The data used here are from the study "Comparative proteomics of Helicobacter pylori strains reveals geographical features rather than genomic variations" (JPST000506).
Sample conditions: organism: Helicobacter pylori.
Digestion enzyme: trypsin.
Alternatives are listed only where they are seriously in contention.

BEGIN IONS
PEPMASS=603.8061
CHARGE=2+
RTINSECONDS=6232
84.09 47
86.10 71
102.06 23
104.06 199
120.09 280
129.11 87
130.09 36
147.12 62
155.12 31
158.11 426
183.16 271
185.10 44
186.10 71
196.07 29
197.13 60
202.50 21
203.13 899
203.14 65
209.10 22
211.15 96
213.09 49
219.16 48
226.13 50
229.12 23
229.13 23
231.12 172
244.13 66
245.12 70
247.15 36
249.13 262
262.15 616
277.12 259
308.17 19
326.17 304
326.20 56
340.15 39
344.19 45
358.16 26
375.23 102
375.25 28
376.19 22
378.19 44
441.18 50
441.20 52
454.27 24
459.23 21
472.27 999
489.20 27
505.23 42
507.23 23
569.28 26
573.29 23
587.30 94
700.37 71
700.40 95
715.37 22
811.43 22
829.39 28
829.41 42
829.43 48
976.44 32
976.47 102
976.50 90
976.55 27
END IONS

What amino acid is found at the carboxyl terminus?
Lysine, i.e. K.

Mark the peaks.
y2 262.15, y3 375.23, y4 472.27, y5 587.30, y6 700.40, y7 829.43, y8 976.50, b2 231.12, b3 378.19, b4 507.23, y2-H2O 244.13, y2-NH3 245.12, y4-H2O 454.27, y5-H2O 569.28, y7-H2O 811.43, b4-H2O 489.20, a2 203.13, DP internal 213.09, ID internal 229.12, VF internal 247.15, FE-CO internal 249.13, FE internal 277.12, IDP internal 326.17, EID-H2O internal 340.15, EID internal 358.16, VFE internal 376.19, DPID internal 441.20, FEID internal 505.23

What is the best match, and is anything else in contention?
MVFEIDPIDK
Chance of being right: 0.99
Could also be: none

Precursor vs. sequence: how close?
Error in ppm: -2.1 (calculated m/z 603.8074).